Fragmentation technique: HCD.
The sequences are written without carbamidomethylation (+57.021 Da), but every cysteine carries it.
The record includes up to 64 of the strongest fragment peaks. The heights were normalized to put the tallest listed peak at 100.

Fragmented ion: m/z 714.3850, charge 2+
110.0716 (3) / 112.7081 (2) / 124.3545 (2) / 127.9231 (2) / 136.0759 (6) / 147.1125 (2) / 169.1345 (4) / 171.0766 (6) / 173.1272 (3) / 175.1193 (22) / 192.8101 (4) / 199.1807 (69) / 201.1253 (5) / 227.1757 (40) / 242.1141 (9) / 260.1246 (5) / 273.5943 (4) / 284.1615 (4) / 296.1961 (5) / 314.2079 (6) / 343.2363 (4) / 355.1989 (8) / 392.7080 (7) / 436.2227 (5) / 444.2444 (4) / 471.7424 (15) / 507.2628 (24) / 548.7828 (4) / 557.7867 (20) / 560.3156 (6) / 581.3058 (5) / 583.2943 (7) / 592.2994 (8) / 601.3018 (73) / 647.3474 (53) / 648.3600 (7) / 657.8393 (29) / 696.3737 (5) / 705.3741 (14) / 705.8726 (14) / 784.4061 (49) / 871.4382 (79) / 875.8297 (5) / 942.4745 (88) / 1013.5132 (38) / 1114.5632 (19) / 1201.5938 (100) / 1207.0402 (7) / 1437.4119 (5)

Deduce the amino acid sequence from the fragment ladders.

A neutral mass of 1426.755 Da follows from the precursor at m/z 714.3850 with charge 2+.

y-ion ladder, read starting at the C-terminus, from H2O plus a proton (19.018):
y1 175.1193: +156.1015 = R
y? 560.3156: +385.1963 = an unread stretch
y? 647.3474: +87.0318 = S
y? 784.4061: +137.0587 = H
y? 871.4382: +87.0321 = S
y? 942.4745: +71.0363 = A
y? 1013.5132: +71.0387 = A
y? 1114.5632: +101.0500 = T
y? 1201.5938: +87.0306 = S
What remains between the final y ion and the whole peptide (MH+)? 226.17 = maybe L/I + L/I

b series from the N-terminal end, starting value H+ (1.007):
b2 227.1757: +226.1684 = maybe L/I + L/I
b3 314.2079: +87.0322 = S

These steps get as far as (226.1684 Da)STAASHS(385.1963 Da)R, leaving the gaps open.

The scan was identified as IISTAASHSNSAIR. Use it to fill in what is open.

II accounts for the 226.1684 gap (calc. 226.168).
NSAI accounts for the 385.1963 gap (calc. 385.196).
Its calculated mass is 1426.753 Da, and the precursor gives 1426.755.

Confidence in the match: almost certain
Fragment ions: {"Imm-H": 110.0716, "internal IS-CO": 173.1272, "y1": 175.1193, "a2": 199.1807, "internal IS": 201.1253, "b2": 227.1757, "internal STA-H2O": 242.1141, "internal STA": 260.1246, "b3-H2O": 296.1961, "b3": 314.2079, "y7 2+": 392.7080, "y8 2+": 436.2227, "y9 2+": 471.7424, "y10 2+": 507.2628, "y11-H2O 2+": 548.7828, "y11 2+": 557.7867, "y5": 560.3156, "y12-H2O 2+": 592.2994, "y12 2+": 601.3018, "y6": 647.3474, "y13 2+": 657.8393, "parent-H2O 2+": 705.3741, "parent-NH3 2+": 705.8726, "y7": 784.4061, "y8": 871.4382, "y9": 942.4745, "y10": 1013.5132, "y11": 1114.5632, "y12": 1201.5938}